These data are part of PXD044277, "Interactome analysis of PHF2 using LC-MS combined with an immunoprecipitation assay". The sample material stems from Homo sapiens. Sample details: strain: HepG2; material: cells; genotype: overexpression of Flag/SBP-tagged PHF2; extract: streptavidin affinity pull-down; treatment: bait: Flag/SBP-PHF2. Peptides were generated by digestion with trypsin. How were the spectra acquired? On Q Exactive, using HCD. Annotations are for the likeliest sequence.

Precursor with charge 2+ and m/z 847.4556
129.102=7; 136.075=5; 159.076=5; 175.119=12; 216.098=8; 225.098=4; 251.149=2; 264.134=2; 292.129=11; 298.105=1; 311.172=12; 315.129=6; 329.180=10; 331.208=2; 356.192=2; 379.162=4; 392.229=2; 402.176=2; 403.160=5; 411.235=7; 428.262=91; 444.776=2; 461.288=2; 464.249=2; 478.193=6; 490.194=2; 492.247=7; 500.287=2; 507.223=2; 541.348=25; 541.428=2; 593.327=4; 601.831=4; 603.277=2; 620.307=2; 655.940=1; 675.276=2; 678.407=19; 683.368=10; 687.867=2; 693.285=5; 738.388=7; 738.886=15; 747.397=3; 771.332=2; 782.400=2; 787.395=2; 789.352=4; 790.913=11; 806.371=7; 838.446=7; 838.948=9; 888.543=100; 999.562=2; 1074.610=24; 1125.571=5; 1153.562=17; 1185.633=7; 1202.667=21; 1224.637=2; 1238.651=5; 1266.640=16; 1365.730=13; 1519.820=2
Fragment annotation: [(175.119, "y1 +R"), (331.208, "y3 +GV"), (428.262, "y4 +P"), (541.348, "y5 +L"), (678.407, "y6 +H"), (888.543, "y8 +PL"), (444.776, "y8^2"), (1074.610, "y9 +E(cam)"), (1202.667, "y10 +Q"), (601.831, "y10^2"), (1365.730, "y11 +Y"), (683.368, "y11^2"), (747.397, "y12^2 +Q"), (790.913, "y13^2 +S"), (329.180, "b3 +LSQ"), (492.247, "b4 +Y"), (620.307, "b5 +Q"), (806.371, "b6 +E(cam)"), (1153.562, "b9 +PLH"), (1266.640, "b10 +L"), (411.235, "y4-NH3"), (1185.633, "y10-NH3"), (593.327, "y10-NH3^2"), (738.388, "y12-H2O^2"), (738.886, "y12-NH3^2"), (782.400, "y13-NH3^2"), (311.172, "b3-H2O"), (603.277, "b5-NH3"), (789.352, "b6-NH3"), (464.249, "a4"), (1125.571, "a9"), (1238.651, "a10"), (838.446, "precursor-H2O^2"), (838.948, "precursor-NH3^2"), (216.098, "internal SQ"), (251.149, "internal LH"), (264.134, "internal QY-CO"), (292.129, "internal QY"), (315.129, "internal QE(cam)"), (379.162, "internal SQY"), (461.288, "internal PLHL"), (478.193, "internal YQE(cam)"), (507.223, "internal SQYQ"), (136.075, "Imm-Y")]
Best hit: LSQYQE(cam)PLHLPGVR (90%)
Modifications: carbamidomethylation on E6 | Formula: C76H120N22O22 | Monoisotopic mass: 1692.8948 Da | Bond coverage: 11 of 13 | From protein: Propionyl-CoA carboxylase alpha chain, mitochondrial (PCCA, P05165) | Protein positions: 417-430 | Species: Homo sapiens | Observed mass: 1692.897 Da